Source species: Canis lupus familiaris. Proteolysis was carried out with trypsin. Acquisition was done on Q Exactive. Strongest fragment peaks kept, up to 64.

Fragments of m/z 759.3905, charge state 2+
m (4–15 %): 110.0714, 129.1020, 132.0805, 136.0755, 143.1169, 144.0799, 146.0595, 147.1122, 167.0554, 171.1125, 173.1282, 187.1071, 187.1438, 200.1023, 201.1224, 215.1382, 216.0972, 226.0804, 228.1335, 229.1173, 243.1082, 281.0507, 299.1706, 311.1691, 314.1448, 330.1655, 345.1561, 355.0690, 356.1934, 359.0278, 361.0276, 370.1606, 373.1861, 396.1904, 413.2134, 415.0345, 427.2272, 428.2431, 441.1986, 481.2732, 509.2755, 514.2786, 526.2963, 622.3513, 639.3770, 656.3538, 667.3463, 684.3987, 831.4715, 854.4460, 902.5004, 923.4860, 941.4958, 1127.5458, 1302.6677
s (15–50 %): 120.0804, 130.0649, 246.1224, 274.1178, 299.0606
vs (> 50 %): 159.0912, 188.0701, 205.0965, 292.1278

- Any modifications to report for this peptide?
  The answer is no.

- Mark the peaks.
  [(205.0965, "y1+"), (292.1278, "y2+"), (171.1125, "b2+"), (299.1706, "b3+"), (413.2134, "b4+"), (526.2963, "b5+"), (639.3770, "b6+"), (941.4958, "b10+"), (274.1178, "y2-H2O+"), (373.1861, "y3-H2O+"), (396.1904, "b4-NH3+"), (509.2755, "b5-NH3+"), (622.3513, "b6-NH3+"), (923.4860, "b10-H2O+"), (143.1169, "a2+"), (216.0972, "int SGA"), (314.1448, "int AQN"), (345.1561, "int ASW"), (356.1934, "int QNI"), (427.2272, "int AQNI"), (159.0912, "imm. W")]

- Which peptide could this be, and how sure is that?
  VAQNILSGASWVSW [99%]

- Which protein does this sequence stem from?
  Spartin (SPART, A0A8C0S5V0), residues 505 to 518.

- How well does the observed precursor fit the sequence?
  Calculated m/z: 759.3910; error: -0.6 ppm.

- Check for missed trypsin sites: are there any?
  No site was missed.